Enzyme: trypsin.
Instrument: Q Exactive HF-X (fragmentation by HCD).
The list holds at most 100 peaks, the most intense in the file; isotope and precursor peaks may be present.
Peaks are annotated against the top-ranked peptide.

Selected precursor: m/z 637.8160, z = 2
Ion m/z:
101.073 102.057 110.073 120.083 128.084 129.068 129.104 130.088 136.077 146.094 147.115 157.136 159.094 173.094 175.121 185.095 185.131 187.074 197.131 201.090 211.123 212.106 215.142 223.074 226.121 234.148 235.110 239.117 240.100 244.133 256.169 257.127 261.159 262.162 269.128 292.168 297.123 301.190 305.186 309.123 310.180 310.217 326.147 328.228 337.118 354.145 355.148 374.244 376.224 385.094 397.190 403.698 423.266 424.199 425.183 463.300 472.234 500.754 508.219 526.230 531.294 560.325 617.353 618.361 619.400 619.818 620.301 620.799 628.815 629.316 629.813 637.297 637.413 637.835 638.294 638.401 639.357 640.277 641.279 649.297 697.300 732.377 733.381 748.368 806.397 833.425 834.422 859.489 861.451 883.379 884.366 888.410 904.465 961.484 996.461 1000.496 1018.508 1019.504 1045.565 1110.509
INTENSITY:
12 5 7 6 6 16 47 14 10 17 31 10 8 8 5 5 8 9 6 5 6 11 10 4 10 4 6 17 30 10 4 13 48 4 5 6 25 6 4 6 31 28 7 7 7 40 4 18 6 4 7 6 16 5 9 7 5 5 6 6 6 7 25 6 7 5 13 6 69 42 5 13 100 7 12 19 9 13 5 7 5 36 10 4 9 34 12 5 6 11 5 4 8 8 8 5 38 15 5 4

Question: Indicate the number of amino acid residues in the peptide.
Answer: It contains 12 residues.

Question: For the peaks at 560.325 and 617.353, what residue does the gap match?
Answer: The difference is 57.028, which corresponds to glycine (G), residue mass 57.021.

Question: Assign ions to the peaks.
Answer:
101.073: a1
129.068: internal-GA
129.104: y1-18
130.088: y1-17
147.115: y1
159.094: immonium W
173.094: internal-AT
239.117: b2-18
240.100: b2-17
244.133: y2-17
257.127: b2
261.159: y2
262.162: y2 isotope
297.123: b3-17
354.145: b4-17
355.148: b4-17 isotope
374.244: y3
424.199: b5-18
425.183: b5-17
500.754: y10-18^2+
526.230: b6-17
560.325: y4
617.353: y5
618.361: y5 isotope
628.815: p-18^2+
629.316: p-18^2+ isotope
629.813: p-18^2+ 2nd isotope
640.277: b7-18
641.279: b7-18 isotope
697.300: b8-18
732.377: y6
733.381: y6 isotope
833.425: y7
834.422: y7 isotope
883.379: b9-18
884.366: b9-17
904.465: y8
961.484: y9
996.461: b10-18
1000.496: y10-18
1018.508: y10
1019.504: y10 isotope
1110.509: b11-18

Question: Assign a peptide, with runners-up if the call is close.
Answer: QQGGATN(deam)GWLNK
ID confidence: 99%
Could also be: none found

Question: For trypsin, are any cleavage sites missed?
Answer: Count: 0.

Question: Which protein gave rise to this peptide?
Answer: Class I SAM-dependent methyltransferase (CKN69_03590, A0A2R7ZTL5, Carnobacterium divergens), residues 273 to 284; the same sequence is also encoded elsewhere (other genes: 1).

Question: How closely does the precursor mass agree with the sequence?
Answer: Theoretical m/z 637.8098; mass error +9.7 ppm.

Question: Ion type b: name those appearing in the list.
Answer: b2.